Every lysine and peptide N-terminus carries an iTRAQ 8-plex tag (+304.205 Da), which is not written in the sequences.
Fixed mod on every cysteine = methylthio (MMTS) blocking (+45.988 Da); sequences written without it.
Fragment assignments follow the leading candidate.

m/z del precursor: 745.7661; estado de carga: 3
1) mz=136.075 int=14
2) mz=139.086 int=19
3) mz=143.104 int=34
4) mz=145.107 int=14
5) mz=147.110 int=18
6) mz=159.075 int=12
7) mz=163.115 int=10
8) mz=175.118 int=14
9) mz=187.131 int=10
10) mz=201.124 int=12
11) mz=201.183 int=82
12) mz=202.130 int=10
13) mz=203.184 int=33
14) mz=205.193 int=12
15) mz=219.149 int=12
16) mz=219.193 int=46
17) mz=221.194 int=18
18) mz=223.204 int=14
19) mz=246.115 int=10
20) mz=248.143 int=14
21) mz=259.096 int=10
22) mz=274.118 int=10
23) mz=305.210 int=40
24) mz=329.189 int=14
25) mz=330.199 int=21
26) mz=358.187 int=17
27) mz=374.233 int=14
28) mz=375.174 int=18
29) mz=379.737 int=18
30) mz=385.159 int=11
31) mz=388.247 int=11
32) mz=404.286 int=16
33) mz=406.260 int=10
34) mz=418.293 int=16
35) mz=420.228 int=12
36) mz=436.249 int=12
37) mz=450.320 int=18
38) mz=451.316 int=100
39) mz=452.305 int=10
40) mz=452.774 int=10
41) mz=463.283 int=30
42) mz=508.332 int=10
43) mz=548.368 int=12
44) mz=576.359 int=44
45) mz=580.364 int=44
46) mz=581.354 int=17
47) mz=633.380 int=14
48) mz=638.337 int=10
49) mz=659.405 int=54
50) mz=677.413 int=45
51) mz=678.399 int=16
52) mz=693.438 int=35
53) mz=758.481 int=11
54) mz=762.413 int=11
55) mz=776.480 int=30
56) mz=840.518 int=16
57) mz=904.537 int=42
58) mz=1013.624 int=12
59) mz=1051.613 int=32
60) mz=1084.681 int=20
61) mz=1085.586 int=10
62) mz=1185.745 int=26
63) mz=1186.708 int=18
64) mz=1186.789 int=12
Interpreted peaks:
y1: 451.32
y2: 580.36
y3: 693.44
y4: 840.52
b2: 463.28
b3: 576.36
b4: 677.41
b5: 776.48
b6: 904.54
b7: 1051.61
b4-H2O: 659.41
b5-H2O: 758.48
a3: 548.37
whole tag: 305.21
Putative peptide: SALTVQFVTGSFIEK (99%)
PTMs: only the fixed ones
Molecular formula: C89[13C]14H167N23[15N]2O29
Calculated mass: 2234.2772 Da
Mass error: -0.3 ppm
Intensity explained: 39%
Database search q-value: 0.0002
Protein: Ras-related protein Rap-2b (RAP2B, P61225)
Observed mass: 2234.276 Da
Residues whose order the peaks leave open: S1-A2, V8-S11

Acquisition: Organism of origin: Homo sapiens. Sample conditions: strain: Calu-3; material: cells. enzyme=trypsin. Acquired on TripleTOF 5600.